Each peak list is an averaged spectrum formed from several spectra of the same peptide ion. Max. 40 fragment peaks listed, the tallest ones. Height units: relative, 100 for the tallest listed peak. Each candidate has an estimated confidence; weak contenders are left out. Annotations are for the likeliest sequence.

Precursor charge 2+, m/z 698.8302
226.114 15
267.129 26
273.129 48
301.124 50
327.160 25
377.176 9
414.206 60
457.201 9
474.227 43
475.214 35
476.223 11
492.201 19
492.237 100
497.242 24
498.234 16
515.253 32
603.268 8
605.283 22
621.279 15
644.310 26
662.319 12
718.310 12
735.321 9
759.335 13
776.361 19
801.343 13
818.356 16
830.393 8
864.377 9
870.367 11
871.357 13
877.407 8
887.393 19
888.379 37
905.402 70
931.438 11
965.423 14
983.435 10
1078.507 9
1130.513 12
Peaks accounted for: y(2) = 267.129, y(4) = 492.237, y(5) = 621.279, y(6) = 735.321, y(8) = 983.435, b(2) = 301.124, b(3) = 414.206, b(4) = 515.253, b(5) = 662.319, b(6) = 776.361, b(7) = 905.402, b(9) = 1130.513, y(3)-H2O = 377.176, y(4)-H2O = 474.227, y(4)-NH3 = 475.214, y(5)-H2O = 603.268, y(7)-H2O = 864.377, y(8)-H2O = 965.423, y(9)-H2O = 1078.507, b(4)-H2O = 497.242, b(5)-H2O = 644.310, b(6)-NH3 = 759.335, b(7)-H2O = 887.393, b(7)-NH3 = 888.379, a(2) = 273.129, a(7) = 877.407, int(PQ) = 226.114, int(PQT) = 327.160, int(TFNE) = 492.201, y(4)-NH3 iso1 = 476.223
Likeliest peptide: NWLTFNEPQTF, probability 99%
Order taken from the database: N1-W2, P8-Q9, T10-F11

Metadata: The sample analysed here came from Zea mays. Peptides were fragmented with CID.